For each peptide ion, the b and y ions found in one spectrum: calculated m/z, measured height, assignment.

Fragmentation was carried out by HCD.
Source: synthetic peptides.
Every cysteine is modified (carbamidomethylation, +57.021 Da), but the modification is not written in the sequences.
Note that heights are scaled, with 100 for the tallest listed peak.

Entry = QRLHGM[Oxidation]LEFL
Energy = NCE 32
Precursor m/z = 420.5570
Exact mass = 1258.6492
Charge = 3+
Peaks
{132.10, 43} = y1
{268.16, 5} = b4^2
{279.17, 5} = y2
{285.17, 5} = b2
{296.67, 38} = b5^2
{370.19, 100} = b6^2
{398.25, 3} = b3
{426.73, 23} = b7^2
{491.25, 20} = b8^2
{535.31, 15} = b4
{564.78, 2} = b9^2
{592.33, 10} = b5
{739.37, 10} = b6
{852.45, 2} = b7
{981.49, 4} = b8
END

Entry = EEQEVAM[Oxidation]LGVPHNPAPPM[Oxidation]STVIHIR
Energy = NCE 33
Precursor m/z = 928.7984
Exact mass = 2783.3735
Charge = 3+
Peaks
{175.12, 28} = y1
{259.09, 10} = b2
{288.20, 8} = y2
{387.15, 19} = b3
{425.26, 14} = y3
{516.19, 20} = b4
{535.29, 19} = y9^2
{583.82, 100} = y10^2
{615.26, 13} = b5
{619.34, 10} = y11^2
{724.89, 9} = y13^2
{793.42, 14} = y14^2
{825.49, 11} = y7
{841.94, 51} = y15^2
{919.99, 24} = y17^2
{1069.58, 19} = y9
{1085.57, 15} = y20^2
{1166.64, 64} = y10
{1199.56, 19} = b11
{1334.72, 37} = y12
END

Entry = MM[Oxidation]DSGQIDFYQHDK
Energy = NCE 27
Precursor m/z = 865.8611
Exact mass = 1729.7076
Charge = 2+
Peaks
{147.11, 5} = y1
{262.14, 26} = y2
{279.08, 52} = b2
{394.11, 41} = b3
{399.20, 52} = y3
{481.14, 21} = b4
{527.26, 37} = y4
{538.16, 9} = b5
{666.22, 27} = b6
{669.31, 23} = y11^2
{690.32, 35} = y5
{726.82, 20} = y12^2
{779.31, 15} = b7
{792.81, 11} = b13^2
{800.34, 42} = y13^2
{837.39, 55} = y6
{894.33, 20} = b8
{952.42, 100} = y7
{1041.40, 6} = b9
{1065.50, 72} = y8
{1193.56, 15} = y9
{1204.46, 5} = b10
{1250.58, 55} = y10
{1332.52, 4} = b11
{1337.61, 44} = y11
{1452.64, 84} = y12
END

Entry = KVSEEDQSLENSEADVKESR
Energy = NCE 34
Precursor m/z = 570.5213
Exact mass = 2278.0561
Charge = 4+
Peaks
{175.12, 100} = y1
{262.15, 46} = y2
{309.68, 16} = y5^2
{391.19, 33} = y3
{444.25, 10} = b4
{467.24, 17} = y8^2
{510.75, 24} = y9^2
{519.29, 35} = y4
{567.77, 30} = y10^2
{573.27, 17} = b10^2
{573.29, 17} = b5
{618.36, 30} = y5
{632.29, 54} = y11^2
{688.31, 22} = b6
{688.84, 14} = y12^2
{732.35, 14} = y13^2
{733.38, 42} = y6
{804.42, 44} = y7
{816.37, 16} = b7
{903.41, 25} = b8
{933.46, 18} = y8
{1020.50, 16} = y9
END